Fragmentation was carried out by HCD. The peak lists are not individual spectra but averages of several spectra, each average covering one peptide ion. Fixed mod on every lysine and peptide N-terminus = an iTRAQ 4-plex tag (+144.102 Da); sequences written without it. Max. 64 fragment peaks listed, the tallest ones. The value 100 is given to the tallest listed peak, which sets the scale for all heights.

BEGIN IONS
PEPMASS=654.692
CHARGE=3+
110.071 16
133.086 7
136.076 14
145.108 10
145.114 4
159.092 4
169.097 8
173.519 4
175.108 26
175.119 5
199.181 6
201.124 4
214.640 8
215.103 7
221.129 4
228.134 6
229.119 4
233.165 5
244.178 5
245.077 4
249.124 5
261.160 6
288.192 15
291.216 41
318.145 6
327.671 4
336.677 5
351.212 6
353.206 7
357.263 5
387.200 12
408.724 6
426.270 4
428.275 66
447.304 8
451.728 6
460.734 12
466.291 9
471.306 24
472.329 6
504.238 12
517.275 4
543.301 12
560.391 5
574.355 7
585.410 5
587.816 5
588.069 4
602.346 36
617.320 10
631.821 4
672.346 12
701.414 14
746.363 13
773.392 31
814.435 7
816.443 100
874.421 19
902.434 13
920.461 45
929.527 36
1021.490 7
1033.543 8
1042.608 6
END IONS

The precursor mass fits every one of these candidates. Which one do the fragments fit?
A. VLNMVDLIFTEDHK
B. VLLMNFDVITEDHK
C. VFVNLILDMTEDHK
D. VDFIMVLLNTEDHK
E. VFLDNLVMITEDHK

A, namely VLNMVDLIFTEDHK. Number of matched b and y ions: 20 for A, 10 for B, 9 for C, 9 for D and 9 for E.

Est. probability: 0.99
Ion assignments: immonium H = 110.071, tag ion = 145.108, internal DL-CO = 201.124, y2^2 = 214.640, internal VD = 215.103, internal FT-CO = 221.129, internal LN = 228.134, internal DL = 229.119, internal IF-CO = 233.165, b1 = 244.178, internal ED = 245.077, internal FT = 249.124, internal IF = 261.160, y1 = 291.216, y4-H2O^2 = 327.671, y4^2 = 336.677, b2 = 357.263, y5^2 = 387.200, y2 = 428.275, y6-H2O^2 = 451.728, y6^2 = 460.734, b3 = 471.306, y7^2 = 517.275, y3 = 543.301, a4 = 574.355, b4 = 602.346, y4 = 672.346, b5 = 701.414, y5 = 773.392, b6 = 816.443, y6 = 920.461, b7 = 929.527, y7 = 1033.543, b8 = 1042.608